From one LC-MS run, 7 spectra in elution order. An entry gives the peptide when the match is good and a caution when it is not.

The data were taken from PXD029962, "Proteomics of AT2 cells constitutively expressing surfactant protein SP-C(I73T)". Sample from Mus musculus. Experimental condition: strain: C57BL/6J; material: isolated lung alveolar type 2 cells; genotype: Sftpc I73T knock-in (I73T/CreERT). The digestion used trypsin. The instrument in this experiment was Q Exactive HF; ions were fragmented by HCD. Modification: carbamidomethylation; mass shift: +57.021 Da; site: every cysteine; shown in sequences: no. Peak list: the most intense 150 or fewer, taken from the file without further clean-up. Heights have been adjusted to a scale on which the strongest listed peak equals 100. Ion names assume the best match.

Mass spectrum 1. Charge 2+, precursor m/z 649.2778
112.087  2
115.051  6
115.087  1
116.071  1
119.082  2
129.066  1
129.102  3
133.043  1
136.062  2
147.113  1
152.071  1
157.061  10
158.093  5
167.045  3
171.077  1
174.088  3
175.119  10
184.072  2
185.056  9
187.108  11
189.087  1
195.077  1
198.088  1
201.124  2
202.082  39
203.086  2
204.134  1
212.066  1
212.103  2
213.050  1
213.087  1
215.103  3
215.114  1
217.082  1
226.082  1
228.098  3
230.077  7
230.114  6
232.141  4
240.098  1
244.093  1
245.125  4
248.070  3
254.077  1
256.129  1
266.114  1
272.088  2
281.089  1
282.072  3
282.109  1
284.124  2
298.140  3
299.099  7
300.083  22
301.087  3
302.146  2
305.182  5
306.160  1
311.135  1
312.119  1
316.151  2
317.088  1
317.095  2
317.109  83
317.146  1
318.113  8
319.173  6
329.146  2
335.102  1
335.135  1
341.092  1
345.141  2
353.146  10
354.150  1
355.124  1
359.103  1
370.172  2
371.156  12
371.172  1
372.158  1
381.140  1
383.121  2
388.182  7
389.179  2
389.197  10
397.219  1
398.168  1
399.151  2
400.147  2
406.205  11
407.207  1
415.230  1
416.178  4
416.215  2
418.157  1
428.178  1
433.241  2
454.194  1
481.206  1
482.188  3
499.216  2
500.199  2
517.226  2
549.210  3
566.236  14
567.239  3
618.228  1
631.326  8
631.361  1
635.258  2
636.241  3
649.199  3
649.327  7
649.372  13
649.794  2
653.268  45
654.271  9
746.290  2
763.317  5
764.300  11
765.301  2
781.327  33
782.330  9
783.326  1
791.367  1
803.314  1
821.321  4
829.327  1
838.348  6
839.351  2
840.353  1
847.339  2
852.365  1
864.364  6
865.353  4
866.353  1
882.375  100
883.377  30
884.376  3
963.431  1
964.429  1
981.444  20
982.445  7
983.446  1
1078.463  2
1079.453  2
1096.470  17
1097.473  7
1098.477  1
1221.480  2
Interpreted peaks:
  175.119 y1
  232.141 y2
  319.173 y3
  406.205 y4
  566.236 y5
  653.268 y6
  781.327 y7
  882.375 y8
  981.444 y9
  1096.470 y10
  202.082 b2
  317.109 b3
  416.178 b4
  517.226 b5
  158.093 y1-17
  215.114 y2-17
  302.146 y3-17
  389.179 y4-17
  549.210 y5-17
  635.258 y6-18
  636.241 y6-17
  763.317 y7-18
  764.300 y7-17
  864.364 y8-18
  865.353 y8-17
  963.431 y9-18
  1078.463 y10-18
  1079.453 y10-17
  184.072 b2-18
  185.056 b2-17
  299.099 b3-18
  300.083 b3-17
  398.168 b4-18
  399.151 b4-17
  499.216 b5-18
  500.199 b5-17
  174.088 a2
  388.182 a4
  187.108 int DV-28
  201.124 int VT
  212.103 int TQ-18
  215.103 int DV
  230.077 int ND
  230.114 int TQ
  248.070 int SC
  298.140 int DVT-18
  316.151 int DVT
  317.095 int SCS-18
  317.146 int TQS
  329.146 int NDV
  335.102 int SCS
  416.215 int VTQS
  112.087 imm(R-17)
  133.043 imm(C(cam))
  203.086 b2 M+1
  301.087 b3-17 M+1
  318.113 b3 M+1
  407.207 y4 M+1
  567.239 y5 M+1
  654.271 y6 M+1
  765.301 y7-17 M+1
  782.330 y7 M+1
  783.326 y7 M+2
  866.353 y8-17 M+1
  883.377 y8 M+1
  884.376 y8 M+2
  964.429 y9-18 M+1
  982.445 y9 M+1
  983.446 y9 M+2
  1097.473 y10 M+1
  1098.477 y10 M+2
Call: SNDVTQSCSSGR (0.99)

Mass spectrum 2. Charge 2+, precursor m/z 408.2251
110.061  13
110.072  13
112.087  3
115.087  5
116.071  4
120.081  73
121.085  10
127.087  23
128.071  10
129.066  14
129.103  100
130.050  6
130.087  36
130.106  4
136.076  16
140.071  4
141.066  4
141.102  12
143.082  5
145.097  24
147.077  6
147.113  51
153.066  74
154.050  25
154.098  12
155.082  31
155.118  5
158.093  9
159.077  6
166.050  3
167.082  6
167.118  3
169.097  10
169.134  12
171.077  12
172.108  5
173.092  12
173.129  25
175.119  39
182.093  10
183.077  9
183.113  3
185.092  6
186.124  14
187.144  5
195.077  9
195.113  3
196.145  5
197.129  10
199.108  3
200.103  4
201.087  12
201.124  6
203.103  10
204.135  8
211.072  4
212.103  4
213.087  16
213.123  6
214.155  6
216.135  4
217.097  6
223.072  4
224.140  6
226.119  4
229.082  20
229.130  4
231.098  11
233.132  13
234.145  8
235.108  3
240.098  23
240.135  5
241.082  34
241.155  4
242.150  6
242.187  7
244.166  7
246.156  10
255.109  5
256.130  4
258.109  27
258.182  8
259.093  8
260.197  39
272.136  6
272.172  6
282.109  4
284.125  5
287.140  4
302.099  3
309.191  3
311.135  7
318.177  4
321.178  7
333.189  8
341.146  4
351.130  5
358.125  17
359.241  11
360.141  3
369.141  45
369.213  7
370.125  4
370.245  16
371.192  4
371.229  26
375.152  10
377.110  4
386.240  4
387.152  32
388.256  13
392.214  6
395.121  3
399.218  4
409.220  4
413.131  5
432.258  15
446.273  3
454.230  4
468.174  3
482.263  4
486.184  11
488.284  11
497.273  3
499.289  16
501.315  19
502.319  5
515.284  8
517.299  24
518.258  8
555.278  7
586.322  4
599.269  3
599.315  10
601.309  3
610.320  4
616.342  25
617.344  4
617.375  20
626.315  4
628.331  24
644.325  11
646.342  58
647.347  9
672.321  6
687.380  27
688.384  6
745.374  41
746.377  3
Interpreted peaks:
  175.119 y1
  246.156 y2
  359.241 y3
  488.284 y4
  616.342 y5
  687.380 y6
  200.103 b2
  158.093 y1-17
  229.130 y2-17
  599.315 y5-17
  182.093 b2-18
  183.077 b2-17
  311.135 b3-17
  172.108 a2
  399.218 prec-18^2
  112.087 imm(R-17)
  617.344 y5 M+1
  688.384 y6 M+1
Call: QAQELAR (0.90)

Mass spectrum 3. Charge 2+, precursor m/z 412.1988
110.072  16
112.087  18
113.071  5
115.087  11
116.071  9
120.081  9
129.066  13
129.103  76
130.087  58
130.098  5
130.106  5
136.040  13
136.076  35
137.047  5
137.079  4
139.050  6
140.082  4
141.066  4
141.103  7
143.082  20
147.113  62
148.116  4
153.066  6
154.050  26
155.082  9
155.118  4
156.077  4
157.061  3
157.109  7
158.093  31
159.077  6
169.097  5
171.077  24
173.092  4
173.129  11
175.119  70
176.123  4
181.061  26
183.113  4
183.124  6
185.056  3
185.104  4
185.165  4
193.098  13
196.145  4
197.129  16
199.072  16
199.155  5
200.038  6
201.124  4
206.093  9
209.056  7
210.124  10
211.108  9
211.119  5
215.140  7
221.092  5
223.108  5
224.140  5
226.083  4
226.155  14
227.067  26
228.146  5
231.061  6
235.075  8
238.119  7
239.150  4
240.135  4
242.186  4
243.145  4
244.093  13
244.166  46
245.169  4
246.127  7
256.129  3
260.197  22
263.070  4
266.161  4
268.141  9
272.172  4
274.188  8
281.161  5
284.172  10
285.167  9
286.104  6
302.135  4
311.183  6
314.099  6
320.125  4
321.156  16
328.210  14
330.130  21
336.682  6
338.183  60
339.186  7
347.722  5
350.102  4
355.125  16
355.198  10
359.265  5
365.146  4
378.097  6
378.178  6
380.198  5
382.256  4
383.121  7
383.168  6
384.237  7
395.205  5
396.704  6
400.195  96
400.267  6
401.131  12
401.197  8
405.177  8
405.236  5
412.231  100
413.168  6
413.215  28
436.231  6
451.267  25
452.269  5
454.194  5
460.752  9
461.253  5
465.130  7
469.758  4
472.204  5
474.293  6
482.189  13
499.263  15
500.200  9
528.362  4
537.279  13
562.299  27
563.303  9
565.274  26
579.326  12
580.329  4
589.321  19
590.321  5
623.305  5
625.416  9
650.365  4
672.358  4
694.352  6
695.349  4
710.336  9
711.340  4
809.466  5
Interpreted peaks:
  147.113 y1
  260.197 y2
  359.265 y3
  474.293 y4
  589.321 y5
  235.075 b2
  350.102 b3
  465.130 b4
  129.103 y1-18
  130.087 y1-17
  242.186 y2-18
  672.358 y6-64
  171.077 b2-64
  286.104 b3-64
  401.131 b4-64
  500.200 b5-64
  380.198 prec-64^2
  130.106 y1-18 M+1
  148.116 y1 M+1
  590.321 y5 M+1
Call: SM[+15.9949]DDVIK (0.90)

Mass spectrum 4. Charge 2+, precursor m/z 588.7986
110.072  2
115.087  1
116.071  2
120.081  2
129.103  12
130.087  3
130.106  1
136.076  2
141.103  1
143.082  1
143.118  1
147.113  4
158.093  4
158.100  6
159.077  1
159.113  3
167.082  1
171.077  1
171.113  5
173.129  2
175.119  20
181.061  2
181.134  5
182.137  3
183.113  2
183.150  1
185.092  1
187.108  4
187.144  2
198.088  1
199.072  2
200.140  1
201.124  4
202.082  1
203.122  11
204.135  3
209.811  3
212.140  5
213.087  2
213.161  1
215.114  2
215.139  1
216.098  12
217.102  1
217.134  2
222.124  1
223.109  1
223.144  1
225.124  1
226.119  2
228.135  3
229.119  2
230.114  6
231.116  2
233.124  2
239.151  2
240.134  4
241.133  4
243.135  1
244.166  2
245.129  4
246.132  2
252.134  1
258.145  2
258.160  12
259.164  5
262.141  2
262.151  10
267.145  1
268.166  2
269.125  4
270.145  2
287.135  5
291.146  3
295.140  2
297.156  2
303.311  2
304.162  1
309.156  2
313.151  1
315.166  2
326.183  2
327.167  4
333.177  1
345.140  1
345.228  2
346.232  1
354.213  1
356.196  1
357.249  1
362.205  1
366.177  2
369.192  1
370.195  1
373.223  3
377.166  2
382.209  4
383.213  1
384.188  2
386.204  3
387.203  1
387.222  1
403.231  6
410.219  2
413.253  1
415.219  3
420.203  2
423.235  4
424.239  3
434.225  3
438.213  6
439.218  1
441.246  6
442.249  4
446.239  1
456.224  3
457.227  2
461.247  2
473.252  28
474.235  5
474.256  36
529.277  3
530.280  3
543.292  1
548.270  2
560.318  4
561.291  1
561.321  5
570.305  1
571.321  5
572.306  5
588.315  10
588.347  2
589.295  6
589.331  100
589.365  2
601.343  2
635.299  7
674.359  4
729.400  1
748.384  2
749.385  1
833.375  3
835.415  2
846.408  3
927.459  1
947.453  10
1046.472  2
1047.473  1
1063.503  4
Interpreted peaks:
  147.113 y1
  204.135 y2
  333.177 y3
  434.225 y4
  548.270 y5
  635.299 y6
  748.384 y7
  835.415 y8
  1063.503 y11
  171.113 b2
  228.135 b3
  129.103 y1-18
  130.087 y1-17
  187.108 y2-17
  315.166 y3-18
  1046.472 y11-17
  143.118 a2
  200.140 a3
  130.106 y1-18 M+1
  749.385 y7 M+1
  1047.473 y11-17 M+1
Call: IGGNSLSNTEGK (0.90)

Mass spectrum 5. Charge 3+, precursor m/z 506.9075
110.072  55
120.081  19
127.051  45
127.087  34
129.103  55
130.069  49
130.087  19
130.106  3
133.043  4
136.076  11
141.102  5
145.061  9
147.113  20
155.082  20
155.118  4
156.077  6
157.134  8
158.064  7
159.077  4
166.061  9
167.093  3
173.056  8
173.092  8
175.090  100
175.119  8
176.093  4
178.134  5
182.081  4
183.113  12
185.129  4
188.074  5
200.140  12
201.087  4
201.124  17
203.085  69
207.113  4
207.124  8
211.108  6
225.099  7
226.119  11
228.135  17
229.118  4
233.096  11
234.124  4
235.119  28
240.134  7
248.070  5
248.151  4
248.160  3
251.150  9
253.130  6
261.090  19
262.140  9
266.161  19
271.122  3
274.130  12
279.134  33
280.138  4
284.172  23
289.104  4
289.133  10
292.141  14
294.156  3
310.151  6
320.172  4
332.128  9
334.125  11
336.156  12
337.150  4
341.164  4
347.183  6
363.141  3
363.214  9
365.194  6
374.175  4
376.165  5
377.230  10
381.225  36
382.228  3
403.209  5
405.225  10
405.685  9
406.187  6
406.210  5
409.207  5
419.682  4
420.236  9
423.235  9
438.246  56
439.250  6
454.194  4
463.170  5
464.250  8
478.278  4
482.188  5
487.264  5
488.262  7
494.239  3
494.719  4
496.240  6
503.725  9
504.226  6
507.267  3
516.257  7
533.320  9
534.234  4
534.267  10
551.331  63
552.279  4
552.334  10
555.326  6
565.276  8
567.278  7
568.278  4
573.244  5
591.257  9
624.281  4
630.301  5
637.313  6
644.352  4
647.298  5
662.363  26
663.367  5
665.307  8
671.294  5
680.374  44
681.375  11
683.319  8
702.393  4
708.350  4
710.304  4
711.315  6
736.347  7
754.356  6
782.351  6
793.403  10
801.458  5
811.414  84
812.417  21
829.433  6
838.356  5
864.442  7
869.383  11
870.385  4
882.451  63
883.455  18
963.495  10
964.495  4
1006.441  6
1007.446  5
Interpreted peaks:
  182.081 y1
  279.134 y2
  336.156 y3
  464.250 y4
  624.281 y5
  711.315 y6
  782.351 y7
  869.383 y8
  1006.441 y9
  503.725 y9^2
  173.056 b2
  494.719 y9-18^2
  496.240 b5-17
  145.061 a2
  110.072 imm(H)
  133.043 imm(C(cam))
  136.076 imm(Y)
  280.138 y2 M+1
  504.226 y9^2 M+1
  870.385 y8 M+1
  1007.446 y9 M+1
Call: GDLNIHSASCKGPY (0.90)

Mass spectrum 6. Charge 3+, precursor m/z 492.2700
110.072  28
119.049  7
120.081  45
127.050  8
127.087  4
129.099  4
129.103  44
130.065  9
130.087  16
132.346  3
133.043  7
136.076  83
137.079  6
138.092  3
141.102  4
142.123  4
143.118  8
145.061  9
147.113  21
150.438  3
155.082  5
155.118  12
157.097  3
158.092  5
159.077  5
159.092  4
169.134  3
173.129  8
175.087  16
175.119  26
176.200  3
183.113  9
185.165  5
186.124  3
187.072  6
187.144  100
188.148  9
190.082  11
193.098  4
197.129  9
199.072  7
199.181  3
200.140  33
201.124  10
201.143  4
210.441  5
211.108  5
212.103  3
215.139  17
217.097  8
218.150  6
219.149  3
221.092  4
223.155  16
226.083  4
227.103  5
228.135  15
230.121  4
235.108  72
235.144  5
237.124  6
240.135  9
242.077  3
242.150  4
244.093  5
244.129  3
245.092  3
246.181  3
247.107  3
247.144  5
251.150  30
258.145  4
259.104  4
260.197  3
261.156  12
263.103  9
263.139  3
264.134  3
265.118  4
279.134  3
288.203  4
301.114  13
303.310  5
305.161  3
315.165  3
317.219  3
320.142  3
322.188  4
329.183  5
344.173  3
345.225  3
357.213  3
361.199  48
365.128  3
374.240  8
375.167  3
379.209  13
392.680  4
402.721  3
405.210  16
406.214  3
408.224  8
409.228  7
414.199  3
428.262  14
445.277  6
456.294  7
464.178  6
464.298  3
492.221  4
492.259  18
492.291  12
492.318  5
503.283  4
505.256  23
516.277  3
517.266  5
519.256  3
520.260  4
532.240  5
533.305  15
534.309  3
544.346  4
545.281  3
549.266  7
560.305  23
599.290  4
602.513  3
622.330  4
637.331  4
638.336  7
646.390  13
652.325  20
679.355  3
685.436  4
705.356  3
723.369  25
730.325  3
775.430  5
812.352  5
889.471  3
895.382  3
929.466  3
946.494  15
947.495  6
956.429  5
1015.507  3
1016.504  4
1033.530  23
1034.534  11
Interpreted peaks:
  175.119 y1
  405.210 y3
  533.305 y4
  646.390 y5
  775.430 y6
  889.471 y7
  946.494 y8
  1033.530 y9
  517.266 y9^2
  215.139 b2
  329.183 b3
  158.092 y1-17
  516.277 y4-17
  929.466 y8-17
  1016.504 y9-17
  197.129 b2-18
  187.144 a2
  240.135 int LSG-18
  258.145 int LSG
  259.104 int SGN
  301.114 int GNE
  315.165 int NLS
  414.199 int GNEL
  188.148 a2 M+1
  406.214 y3 M+1
  534.309 y4 M+1
  947.495 y8 M+1
  1034.534 y9 M+1
Call: TLNLSGNELKTER (0.99)

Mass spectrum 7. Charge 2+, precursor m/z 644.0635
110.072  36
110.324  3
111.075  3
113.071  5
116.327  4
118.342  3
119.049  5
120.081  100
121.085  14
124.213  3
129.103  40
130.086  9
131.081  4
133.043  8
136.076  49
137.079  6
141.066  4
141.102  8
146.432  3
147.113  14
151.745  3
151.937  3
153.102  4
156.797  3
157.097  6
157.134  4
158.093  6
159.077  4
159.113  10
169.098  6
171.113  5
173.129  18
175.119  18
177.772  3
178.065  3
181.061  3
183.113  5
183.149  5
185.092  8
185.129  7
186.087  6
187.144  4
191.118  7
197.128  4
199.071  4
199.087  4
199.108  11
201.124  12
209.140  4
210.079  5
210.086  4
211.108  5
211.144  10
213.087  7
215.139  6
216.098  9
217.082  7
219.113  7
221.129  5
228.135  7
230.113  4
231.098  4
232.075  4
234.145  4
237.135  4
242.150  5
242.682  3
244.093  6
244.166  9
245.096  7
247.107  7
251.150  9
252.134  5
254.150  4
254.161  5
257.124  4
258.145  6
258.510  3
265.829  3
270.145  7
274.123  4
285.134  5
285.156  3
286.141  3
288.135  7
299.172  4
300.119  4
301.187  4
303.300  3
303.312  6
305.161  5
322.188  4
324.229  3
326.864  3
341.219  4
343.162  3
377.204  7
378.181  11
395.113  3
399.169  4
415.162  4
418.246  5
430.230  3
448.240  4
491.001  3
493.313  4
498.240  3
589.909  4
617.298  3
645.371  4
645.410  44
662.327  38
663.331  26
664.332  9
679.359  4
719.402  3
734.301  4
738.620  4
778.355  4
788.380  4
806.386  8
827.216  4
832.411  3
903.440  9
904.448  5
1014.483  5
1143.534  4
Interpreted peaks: none
Call: no reliable match